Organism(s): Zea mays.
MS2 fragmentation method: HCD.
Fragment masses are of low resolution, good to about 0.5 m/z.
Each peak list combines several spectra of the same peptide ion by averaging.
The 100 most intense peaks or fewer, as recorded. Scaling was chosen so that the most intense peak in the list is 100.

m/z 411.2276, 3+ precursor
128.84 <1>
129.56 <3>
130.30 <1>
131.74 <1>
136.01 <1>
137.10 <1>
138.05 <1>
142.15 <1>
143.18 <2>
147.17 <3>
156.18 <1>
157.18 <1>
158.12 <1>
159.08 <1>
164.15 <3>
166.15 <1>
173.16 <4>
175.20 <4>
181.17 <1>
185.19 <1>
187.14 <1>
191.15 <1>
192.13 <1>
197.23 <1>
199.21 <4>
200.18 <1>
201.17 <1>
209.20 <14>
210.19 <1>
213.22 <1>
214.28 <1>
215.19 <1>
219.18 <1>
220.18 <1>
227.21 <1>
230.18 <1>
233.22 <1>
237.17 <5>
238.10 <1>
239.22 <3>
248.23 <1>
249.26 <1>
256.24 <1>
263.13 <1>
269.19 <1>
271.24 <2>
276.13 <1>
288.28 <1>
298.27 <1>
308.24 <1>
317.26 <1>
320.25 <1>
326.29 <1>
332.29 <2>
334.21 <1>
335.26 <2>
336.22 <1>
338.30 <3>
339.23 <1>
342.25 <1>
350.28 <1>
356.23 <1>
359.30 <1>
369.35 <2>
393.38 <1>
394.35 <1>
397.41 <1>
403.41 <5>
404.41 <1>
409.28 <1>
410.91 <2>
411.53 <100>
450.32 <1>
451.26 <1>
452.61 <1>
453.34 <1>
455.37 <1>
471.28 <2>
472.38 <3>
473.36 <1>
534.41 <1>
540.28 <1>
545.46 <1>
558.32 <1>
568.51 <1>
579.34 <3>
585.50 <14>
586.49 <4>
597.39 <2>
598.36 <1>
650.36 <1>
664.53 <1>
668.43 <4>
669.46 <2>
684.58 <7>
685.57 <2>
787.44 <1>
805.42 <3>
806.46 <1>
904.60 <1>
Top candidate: IITVHAFDSTK
Estimated confidence: very strong
Modifications: none | Elemental formula: C56H90N14O17 | Calculated mass: 1230.6608 Da | Matched intensity: 18% | Order not fixed by the main ion series: none
Fragment ions:
y1+: 147.17
a2+: 199.21
b2-H2O+: 209.20
b2+: 227.21
y2-H2O+: 230.18
y2+: 248.23
y3-H2O+: 317.26
y3+: 335.26
y7++: 403.41
y4+: 450.32
y5-H2O+: 579.34
y5+: 597.39
y5+ 13C: 598.36
y6+: 668.43
y6+ 13C: 669.46
y7+: 805.42
y7+ 13C: 806.46
y8+: 904.60